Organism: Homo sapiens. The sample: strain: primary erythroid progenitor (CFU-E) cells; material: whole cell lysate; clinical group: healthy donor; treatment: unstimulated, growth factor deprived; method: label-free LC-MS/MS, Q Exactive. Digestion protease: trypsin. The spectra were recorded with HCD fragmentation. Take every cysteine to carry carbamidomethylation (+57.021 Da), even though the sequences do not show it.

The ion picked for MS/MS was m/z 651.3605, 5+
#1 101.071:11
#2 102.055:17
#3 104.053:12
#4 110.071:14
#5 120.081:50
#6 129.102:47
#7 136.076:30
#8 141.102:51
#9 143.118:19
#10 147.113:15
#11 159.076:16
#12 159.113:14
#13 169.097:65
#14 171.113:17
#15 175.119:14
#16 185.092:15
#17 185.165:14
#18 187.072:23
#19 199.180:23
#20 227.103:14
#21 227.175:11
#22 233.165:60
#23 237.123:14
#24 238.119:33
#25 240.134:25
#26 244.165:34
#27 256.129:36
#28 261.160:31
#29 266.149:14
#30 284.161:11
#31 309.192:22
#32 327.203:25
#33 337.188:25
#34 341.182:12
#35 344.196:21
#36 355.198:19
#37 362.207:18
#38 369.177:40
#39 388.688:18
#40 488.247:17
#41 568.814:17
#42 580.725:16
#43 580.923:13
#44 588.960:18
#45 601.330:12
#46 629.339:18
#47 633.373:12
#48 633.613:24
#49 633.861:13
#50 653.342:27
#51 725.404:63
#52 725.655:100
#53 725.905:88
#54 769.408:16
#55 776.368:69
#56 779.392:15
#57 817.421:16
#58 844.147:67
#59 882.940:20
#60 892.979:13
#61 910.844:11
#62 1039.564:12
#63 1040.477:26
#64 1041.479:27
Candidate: APSVPAAEPEYPKGIRAVLLGPPGAGKGTQAPR
Confidence: 0.90
Competing matches: nothing close
Modifications: none | Precursor error: -3.6 ppm | Bond coverage: 9 of 32 | Organism: Homo sapiens
Peaks accounted for: 101.071 (Imm-Q), 102.055 (Imm-E), 136.076 (Imm-Y), 141.102 (a2), 169.097 (b2), 175.119 (y1), 238.119 (b3-18), 240.134 (int PAA), 256.129 (b3), 266.149 (int PSV-18), 284.161 (int PSV), 327.203 (a4), 337.188 (b4-18), 355.198 (b4), 369.177 (int PAAE), 568.814 (y12(2+)), 629.339 (y6), 844.147 (y25(3+)), 910.844 (y27(3+)), 1039.564 (y11)